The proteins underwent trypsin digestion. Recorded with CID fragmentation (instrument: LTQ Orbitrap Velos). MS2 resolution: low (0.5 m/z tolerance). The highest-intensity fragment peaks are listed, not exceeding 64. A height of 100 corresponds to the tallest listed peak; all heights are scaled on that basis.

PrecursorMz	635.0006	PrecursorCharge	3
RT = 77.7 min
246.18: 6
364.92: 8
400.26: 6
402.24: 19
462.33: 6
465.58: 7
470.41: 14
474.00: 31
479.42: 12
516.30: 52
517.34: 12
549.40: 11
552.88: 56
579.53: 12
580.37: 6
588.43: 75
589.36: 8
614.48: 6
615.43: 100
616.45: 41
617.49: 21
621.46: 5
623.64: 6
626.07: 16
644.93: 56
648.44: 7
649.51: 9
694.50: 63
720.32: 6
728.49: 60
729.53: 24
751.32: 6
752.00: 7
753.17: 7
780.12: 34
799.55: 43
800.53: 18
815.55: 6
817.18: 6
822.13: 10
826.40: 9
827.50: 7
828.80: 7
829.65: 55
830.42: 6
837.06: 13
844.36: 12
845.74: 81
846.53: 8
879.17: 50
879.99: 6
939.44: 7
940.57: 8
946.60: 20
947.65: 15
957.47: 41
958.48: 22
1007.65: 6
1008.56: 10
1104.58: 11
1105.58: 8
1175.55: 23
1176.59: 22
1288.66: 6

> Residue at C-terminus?
Lysine, K.

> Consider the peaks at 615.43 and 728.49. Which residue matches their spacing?
A residue mass of 113.08, that of leucine or isoleucine (L/I), matches the observed gap of 113.06.

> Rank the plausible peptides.
- NVGQGGDDTLFALVNGVVK - firm, 99%

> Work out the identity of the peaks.
y_2 = 246.18, y_7^2+ = 364.92, y_8^2+ = 400.26, y_4 = 402.24, b_10-18^2+ = 470.41, y_9^2+ = 474.00, b_10^2+ = 479.42, y_5 = 516.30, y_5 isotope = 517.34, b_11^2+ = 552.88, b_12-18^2+ = 579.53, b_12^2+ = 588.43, y_6 = 615.43, y_6 isotope = 616.45, b_13^2+ = 644.93, b_14^2+ = 694.50, y_7 = 728.49, y_7 isotope = 729.53, b_15^2+ = 751.32, b_16^2+ = 780.12, y_8 = 799.55, y_8 isotope = 800.53, y_16^2+ = 817.18, b_9-18 = 826.40, b_17^2+ = 829.65, b_9 = 844.36, y_17^2+ = 845.74, b_18^2+ = 879.17, b_10-18 = 939.44, y_9 = 946.60, y_9 isotope = 947.65, b_10 = 957.47, b_10 isotope = 958.48, b_11 = 1104.58, b_11 isotope = 1105.58, b_12 = 1175.55, b_12 isotope = 1176.59, b_13 = 1288.66

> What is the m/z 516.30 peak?
The ion y_5 gives the peak at m/z 516.30; it corresponds to the last 5 residues (NGVVK), charge 1+.

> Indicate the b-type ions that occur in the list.
b9, b10, b11, b12, b13, b14, b15, b16, b17 and b18.

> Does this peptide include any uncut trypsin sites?
No missed cleavages.

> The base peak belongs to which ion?
The identity of the m/z 615.43 peak is y_6: the last 6 residues (VNGVVK), charge 1+.